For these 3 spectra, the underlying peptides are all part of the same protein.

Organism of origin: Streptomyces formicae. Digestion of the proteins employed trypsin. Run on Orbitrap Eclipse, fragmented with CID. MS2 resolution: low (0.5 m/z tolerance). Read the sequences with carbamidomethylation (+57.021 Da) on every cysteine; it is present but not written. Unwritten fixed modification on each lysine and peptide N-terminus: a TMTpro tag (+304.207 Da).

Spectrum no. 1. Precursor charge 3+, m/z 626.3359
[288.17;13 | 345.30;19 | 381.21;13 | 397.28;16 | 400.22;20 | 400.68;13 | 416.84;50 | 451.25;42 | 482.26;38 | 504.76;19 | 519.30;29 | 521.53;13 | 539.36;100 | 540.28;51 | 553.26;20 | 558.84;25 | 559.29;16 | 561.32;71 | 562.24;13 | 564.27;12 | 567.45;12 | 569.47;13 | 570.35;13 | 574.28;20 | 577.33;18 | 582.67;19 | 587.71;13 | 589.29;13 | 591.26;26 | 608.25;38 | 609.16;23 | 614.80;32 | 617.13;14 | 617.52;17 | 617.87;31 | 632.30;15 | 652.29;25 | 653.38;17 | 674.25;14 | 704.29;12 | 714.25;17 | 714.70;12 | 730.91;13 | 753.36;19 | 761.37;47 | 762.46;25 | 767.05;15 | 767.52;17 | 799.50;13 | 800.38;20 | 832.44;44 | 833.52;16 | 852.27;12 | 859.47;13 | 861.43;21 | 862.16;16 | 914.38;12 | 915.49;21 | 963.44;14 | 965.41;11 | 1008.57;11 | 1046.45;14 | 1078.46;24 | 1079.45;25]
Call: VDIEAMDFLGHGLR
P(correct): 99%
Close rivals: none
Ion assignments:
288.17: y2
345.30: y3
400.22: y7++
416.84: b5++
482.26: y4
519.30: b2
539.36: y5
558.84: y10++
632.30: b3
652.29: y6
761.37: b4
762.46: b4 iso1
767.05: b11++
799.50: y7
832.44: b5
833.52: b5 iso1
914.38: y8
963.44: b6
1078.46: b7

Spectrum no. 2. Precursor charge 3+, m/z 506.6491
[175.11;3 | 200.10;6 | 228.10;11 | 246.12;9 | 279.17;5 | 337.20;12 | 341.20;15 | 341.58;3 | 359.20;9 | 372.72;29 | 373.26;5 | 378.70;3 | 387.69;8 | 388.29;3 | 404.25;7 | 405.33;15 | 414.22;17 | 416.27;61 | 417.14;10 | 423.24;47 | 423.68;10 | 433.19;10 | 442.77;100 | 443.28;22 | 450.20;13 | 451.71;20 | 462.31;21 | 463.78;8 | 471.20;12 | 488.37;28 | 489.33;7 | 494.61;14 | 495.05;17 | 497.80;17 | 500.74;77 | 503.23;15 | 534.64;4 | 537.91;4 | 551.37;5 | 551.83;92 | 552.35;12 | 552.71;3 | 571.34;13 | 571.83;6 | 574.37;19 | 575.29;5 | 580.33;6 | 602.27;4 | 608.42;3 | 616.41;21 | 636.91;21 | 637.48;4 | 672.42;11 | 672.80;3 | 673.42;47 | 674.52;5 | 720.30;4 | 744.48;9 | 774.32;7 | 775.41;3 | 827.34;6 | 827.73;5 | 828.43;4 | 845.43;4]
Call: AVVVATGLSGLAR
P(correct): 99%
Close rivals: none
Ion assignments:
175.11: y1
228.10: y2-H2O
246.12: y2
337.20: y7++
341.20: y3-H2O
359.20: y3
387.69: y8++
414.22: b6-H2O++ or y9-H2O++
416.27: y4
417.14: y4 iso1
423.24: y9++ or b6++
442.77: b7-H2O++
451.71: b7++
463.78: y10-H2O++
500.74: precursor-H2O+++
503.23: y5
551.83: b9++
574.37: b3
575.29: b3 iso1
580.33: b10++
616.41: y6
636.91: b11++
672.42: b12++
673.42: y7 or b4
744.48: b5
845.43: y9

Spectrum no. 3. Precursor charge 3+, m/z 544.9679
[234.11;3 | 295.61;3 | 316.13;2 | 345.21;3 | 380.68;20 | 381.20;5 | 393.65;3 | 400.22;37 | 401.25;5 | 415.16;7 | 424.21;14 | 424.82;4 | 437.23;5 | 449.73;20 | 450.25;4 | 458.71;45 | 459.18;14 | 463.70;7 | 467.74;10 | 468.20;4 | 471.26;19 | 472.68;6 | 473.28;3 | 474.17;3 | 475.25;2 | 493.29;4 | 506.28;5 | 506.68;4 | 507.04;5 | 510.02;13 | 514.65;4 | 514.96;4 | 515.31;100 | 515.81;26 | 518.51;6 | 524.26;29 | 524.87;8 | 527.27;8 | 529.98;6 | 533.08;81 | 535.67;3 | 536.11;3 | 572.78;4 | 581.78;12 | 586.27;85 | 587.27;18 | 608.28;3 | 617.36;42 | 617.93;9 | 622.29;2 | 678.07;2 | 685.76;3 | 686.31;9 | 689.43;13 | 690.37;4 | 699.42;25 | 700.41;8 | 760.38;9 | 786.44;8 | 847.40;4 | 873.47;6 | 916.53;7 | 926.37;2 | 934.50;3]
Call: STPVASSIDAPQR
P(correct): 99%
Close rivals: none
Ion assignments:
380.68: b5++
400.22: y3
401.25: y3 iso1
424.21: b6++
437.23: y8++
458.71: b7-H2O++
467.74: b7++
471.26: y4
493.29: b2
515.31: b8-H2O++
524.26: b8++
581.78: b9++
586.27: y5
587.27: y5 iso1
617.36: b10++
689.43: b4
690.37: b4 iso1
699.42: y6
700.41: y6 iso1
760.38: b5
786.44: y7
847.40: b6
873.47: y8
916.53: b7-H2O
934.50: b7

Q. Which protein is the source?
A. Oxidoreductase (KY5_4724, A0A291QDQ1).

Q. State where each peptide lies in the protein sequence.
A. STPVASSIDAPQR (50-62), AVVVATGLSGLAR (135-147), VDIEAMDFLGHGLR (327-340).

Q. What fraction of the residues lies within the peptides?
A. Residues covered: 40; residues in the protein: 400; coverage: 10%.